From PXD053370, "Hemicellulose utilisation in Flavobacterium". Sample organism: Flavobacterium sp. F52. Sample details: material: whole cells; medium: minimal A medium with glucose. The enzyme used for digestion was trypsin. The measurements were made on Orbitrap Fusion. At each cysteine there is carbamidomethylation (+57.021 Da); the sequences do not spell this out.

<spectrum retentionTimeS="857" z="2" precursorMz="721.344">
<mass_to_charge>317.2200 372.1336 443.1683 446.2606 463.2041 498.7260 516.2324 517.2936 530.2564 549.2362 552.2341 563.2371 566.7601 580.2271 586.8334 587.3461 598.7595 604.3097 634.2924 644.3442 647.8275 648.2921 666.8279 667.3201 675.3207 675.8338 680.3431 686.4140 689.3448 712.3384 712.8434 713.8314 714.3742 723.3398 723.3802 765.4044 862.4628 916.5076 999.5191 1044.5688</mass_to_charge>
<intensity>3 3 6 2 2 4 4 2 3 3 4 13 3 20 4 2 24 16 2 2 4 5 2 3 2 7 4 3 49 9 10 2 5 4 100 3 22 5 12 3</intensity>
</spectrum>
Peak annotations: y3 317.2200; y4 446.2606; y5 517.2936; y7 765.4044; y8 862.4628; y9 999.5191; y11^2+ 604.3097; y12^2+ 647.8275; b3 372.1336; b4 443.1683; b5 580.2271; b8^2+ 463.2041; b9^2+ 498.7260; b10^2+ 563.2371; b11^2+ 598.7595; b12^2+ 648.2921; b5-CH4SO 516.2324; a5 552.2341; parent-CH4SO^2+ 689.3448; parent-H2O^2+ 712.3384; parent-NH3^2+ 712.8434
Top candidate: M[Oxidation]SHAHPTFAEAVK, probability 99%
Share of listed intensity explained: 58%
Bond coverage: 11 of 12
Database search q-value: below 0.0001
Stretches of unproven order: T7-F8